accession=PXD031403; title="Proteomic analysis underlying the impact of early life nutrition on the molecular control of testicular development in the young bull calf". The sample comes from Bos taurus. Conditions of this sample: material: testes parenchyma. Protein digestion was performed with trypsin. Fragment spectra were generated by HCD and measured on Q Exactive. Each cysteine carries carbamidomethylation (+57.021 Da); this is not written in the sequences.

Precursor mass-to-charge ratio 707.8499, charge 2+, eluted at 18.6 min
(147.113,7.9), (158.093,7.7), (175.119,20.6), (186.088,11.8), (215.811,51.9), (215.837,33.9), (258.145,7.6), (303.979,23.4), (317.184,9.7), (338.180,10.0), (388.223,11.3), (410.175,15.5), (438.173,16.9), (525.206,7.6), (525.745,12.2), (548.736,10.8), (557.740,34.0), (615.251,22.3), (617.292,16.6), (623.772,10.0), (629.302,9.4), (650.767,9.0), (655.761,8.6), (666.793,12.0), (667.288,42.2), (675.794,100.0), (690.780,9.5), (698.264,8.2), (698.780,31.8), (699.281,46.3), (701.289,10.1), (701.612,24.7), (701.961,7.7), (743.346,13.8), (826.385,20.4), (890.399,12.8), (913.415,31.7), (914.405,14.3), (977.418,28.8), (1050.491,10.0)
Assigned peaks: 147.113 (y1) | 317.184 (y3) | 388.223 (y4) | 914.405 (b10)
Best match: GERGEAGSP[Oxidation]GIAGP[Oxidation]K, probability 0.30; alternatively anything else, probability 0.70
Precursor neutral mass: 1413.685 Da